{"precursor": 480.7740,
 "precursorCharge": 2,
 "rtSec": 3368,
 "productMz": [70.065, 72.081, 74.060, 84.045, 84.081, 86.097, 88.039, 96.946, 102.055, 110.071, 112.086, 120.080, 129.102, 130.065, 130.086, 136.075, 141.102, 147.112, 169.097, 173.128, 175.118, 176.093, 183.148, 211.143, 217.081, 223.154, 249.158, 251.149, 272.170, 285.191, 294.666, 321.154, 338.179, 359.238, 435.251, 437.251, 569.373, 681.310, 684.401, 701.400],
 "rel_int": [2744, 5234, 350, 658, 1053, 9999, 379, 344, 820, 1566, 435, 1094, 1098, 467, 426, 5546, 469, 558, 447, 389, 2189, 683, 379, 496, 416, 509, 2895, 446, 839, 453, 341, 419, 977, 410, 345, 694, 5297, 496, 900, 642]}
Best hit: LYDPLLAR
Assignment confidence: 0.85
PTMs: none; Chemical formula: C45H73N11O12; Error: -11.0 ppm; Share of listed intensity explained: 60%; Backbone bonds with an ion: 4 of 7; Protein match: Glucose-6-phosphate 1-dehydrogenase (zwf2, A0A0K2GC32); Taxon: Nitrospira moscoviensis
Ions assigned:
70.07  imm P
86.10  imm L/I
88.04  imm D
112.09  imm R-NH3
136.08  imm Y
175.12  y1
183.15  int PL-CO
211.14  int PL
249.16  a2
285.19  y5(2+)
359.24  y3
569.37  y5
684.40  y6

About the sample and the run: The sample comes from Nitrospira moscoviensis. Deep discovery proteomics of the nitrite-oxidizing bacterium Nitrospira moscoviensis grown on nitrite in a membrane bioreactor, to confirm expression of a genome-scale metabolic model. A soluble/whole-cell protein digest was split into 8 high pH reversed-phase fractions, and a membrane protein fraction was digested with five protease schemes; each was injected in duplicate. Sample conditions: run type: fraction series; strain: M-1; genome: NZ_CP011801.1; material: cells; medium: NOB mineral salts medium with nitrite; setting: membrane bioreactor, steady state; extract: soluble protein fraction, high pH reversed-phase fractionated; fraction: high pH fraction 4. Proteolytic enzyme: trypsin. Measured on Q Exactive.